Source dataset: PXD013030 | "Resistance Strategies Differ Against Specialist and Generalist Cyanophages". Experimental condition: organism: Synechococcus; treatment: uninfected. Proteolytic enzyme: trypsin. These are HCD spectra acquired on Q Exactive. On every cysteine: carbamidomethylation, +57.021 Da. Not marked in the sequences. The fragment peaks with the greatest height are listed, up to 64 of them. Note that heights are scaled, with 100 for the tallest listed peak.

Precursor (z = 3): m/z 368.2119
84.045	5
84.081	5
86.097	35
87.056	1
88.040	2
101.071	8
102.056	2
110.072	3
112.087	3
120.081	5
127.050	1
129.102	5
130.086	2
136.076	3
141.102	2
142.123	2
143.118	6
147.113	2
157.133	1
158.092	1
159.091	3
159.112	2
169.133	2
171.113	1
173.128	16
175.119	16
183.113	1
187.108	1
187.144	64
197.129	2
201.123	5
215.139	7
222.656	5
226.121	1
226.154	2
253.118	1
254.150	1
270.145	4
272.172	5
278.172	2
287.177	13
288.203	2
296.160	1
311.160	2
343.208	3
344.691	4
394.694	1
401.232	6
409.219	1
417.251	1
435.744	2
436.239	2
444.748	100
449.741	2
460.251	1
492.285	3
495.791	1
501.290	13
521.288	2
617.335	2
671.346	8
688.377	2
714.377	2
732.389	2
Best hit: TLSIDELRR
Match confidence: very strong, 99%
Monoisotopic mass: 1101.6142 Da | Backbone bonds with an ion: 7 of 8 | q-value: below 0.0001
Peak annotations: 84.045 is imm(E-18), 86.097 is imm(L/I), 88.040 is imm(D), 102.056 is imm(E), 112.087 is imm(R-17), 158.092 is y1-17, 173.128 is int(LS-28), 175.119 is y1, 183.113 is int(LS-18), 187.144 is a2, 197.129 is b2-18, 201.123 is int(LS), 215.139 is b2, 222.656 is y3^2+, 278.172 is y4-18^2+, 287.177 is y4^2+, 344.691 is y5^2+, 401.232 is y6^2+, 435.744 is y7-18^2+, 436.239 is y7-17^2+, 444.748 is y7^2+, 492.285 is y8-18^2+, 501.290 is y8^2+, 671.346 is y5-17, 688.377 is y5